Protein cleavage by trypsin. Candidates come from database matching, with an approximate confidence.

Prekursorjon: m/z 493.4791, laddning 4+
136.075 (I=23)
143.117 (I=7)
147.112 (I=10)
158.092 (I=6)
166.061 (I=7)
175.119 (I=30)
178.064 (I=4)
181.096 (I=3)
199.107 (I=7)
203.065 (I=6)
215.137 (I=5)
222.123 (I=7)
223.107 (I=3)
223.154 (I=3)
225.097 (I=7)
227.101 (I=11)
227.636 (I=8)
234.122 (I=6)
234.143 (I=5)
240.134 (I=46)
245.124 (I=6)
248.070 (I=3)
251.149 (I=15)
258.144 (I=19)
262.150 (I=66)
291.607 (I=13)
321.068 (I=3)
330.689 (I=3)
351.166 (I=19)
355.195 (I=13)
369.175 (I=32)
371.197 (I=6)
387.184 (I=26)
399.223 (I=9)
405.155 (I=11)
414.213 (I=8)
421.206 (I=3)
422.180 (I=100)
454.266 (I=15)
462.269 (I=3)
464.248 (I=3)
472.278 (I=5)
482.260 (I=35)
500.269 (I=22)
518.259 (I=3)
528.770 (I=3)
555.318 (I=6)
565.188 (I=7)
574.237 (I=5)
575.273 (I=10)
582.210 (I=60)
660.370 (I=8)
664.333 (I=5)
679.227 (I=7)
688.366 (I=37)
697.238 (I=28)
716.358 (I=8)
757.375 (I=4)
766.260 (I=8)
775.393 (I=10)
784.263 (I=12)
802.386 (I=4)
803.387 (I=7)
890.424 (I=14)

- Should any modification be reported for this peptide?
  Yes. Present: carbamidomethylation on C13 and carbamidomethylation on C14.

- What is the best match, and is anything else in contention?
  EKEIPEKYGLSDC(cam)C(cam)SR (99%)

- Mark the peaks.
  136.075 = immonium Y, 158.092 = y1-NH3, 175.119 = y1, 199.107 = int PE-CO, 203.065 = int SD, 227.101 = int PE, 240.134 = b2-H2O, 245.124 = y2-NH3, 248.070 = int C(cam)S, 258.144 = b2, 262.150 = y2, 291.607 = y4++, 321.068 = int C(cam)C(cam), 355.195 = int PEK, 369.175 = b3-H2O, 387.184 = b3, 405.155 = y3-NH3, 421.206 = int EKY, 422.180 = y3, 462.269 = int KYGL, 472.278 = a4, 482.260 = b4-H2O, 500.269 = b4, 518.259 = int PEKY, 528.770 = b9-H2O++, 565.188 = y4-NH3, 582.210 = y4, 679.227 = y5-H2O, 688.366 = int PEKYGL, 697.238 = y5, 766.260 = y6-H2O, 784.263 = y6